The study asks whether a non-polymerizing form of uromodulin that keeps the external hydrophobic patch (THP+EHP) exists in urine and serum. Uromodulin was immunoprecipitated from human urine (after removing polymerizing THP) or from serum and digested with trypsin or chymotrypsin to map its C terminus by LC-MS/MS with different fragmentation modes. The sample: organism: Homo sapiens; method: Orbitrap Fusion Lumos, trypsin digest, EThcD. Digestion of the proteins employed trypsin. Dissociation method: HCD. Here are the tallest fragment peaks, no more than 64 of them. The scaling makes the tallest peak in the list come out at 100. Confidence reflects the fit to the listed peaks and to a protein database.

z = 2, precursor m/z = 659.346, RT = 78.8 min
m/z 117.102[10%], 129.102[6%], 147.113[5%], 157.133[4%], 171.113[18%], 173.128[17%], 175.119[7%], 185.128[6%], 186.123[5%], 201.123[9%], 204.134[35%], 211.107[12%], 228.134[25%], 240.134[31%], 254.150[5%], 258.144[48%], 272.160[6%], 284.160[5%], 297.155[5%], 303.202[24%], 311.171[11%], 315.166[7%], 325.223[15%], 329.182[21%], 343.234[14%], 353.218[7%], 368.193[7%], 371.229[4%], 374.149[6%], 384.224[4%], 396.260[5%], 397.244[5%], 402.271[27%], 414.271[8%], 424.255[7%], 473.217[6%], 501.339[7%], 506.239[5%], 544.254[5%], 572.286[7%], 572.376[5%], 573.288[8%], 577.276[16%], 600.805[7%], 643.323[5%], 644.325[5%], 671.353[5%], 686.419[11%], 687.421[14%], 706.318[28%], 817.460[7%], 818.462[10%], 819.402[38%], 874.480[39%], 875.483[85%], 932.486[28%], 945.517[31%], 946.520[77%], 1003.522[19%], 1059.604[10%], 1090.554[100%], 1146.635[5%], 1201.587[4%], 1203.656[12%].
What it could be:
1. VQSALLEAMAER [0.99]
PTMs: none | Molecular formula: C55H96N16O19S | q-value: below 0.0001 | Observed mass: 1316.677 Da | Order not shown by the fragments: V1-Q2, M9-E11
Assigned peaks: 175.119 is y1; 506.239 is y4; 577.276 is y5; 706.318 is y6; 819.402 is y7; 932.486 is y8; 1003.522 is y9; 1090.554 is y10; 228.134 is b2; 315.166 is b3; 1201.587 is y11-NH3; 600.805 is y11-H2O++; 211.107 is b2-NH3; 297.155 is b3-H2O; 368.193 is b4-H2O; 254.150 is int SAL-H2O; 272.160 is int SAL